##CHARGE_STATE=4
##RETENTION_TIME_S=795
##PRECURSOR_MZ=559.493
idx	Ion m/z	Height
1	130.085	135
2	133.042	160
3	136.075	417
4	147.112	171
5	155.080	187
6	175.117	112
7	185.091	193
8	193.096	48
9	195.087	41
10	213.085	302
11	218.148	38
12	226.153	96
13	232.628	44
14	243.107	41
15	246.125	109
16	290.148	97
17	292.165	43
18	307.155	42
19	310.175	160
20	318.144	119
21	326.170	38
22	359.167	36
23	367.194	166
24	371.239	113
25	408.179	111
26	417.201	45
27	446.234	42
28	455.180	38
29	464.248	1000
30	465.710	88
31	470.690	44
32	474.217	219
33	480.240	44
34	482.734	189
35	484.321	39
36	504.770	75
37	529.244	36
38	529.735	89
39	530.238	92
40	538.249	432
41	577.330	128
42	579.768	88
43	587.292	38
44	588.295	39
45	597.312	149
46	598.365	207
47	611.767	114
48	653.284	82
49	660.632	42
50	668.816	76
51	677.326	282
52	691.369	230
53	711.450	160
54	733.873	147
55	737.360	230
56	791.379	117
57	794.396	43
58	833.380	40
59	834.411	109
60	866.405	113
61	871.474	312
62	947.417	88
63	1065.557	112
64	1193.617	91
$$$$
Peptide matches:
* KPSYHGYNQM[+15.9949]M[+15.9949]EC[+57.0215]LPGYK, confident, 99%
Modified residues: oxidation on M10, oxidation on M11 and carbamidomethylation on C13
Molecular formula: C97H143N25O30S3
Explained intensity: 57%
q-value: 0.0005
Protein: Latent-transforming growth factor beta-binding protein 1 (LTBP1, Q14766)
Neutral mass: 2233.943 Da
Order not fixed by the main ion series: K1-P2, S3-H5, G6-Y7
Ion assignments:
* 130.085 = y1-NH3
* 133.042 = imm. C(cam)
* 136.075 = imm. Y
* 147.112 = y1
* 155.080 = internal PG
* 185.091 = internal PS
* 195.087 = internal HG
* 226.153 = b2
* 232.628 = y4++
* 243.107 = internal NQ
* 292.165 = y2-H2O
* 307.155 = b5++
* 310.175 = y2
* 318.144 = internal PGY
* 359.167 = b9+++
* 367.194 = y3
* 408.179 = b10+++
* 417.201 = b7++
* 446.234 = y4-H2O
* 464.248 = y4
* 465.710 = b8-NH3++
* 474.217 = b8++
* 529.244 = b9-H2O++
* 529.735 = b9-NH3++
* 530.238 = b9-NH3++ 13C
* 538.249 = b9++
* 577.330 = y5
* 611.767 = b10++
* 737.360 = y6
* 833.380 = b7
* 866.405 = y7

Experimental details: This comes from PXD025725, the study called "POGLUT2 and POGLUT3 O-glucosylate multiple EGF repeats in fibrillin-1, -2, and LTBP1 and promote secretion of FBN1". The sample is from Homo sapiens. Conditions of this sample: strain: HEK293T; material: recombinant protein purified from conditioned medium; genotype: wild type; protein: LTBP1. Digestion enzyme: trypsin. Note that the data were acquired on Q Exactive with HCD fragmentation.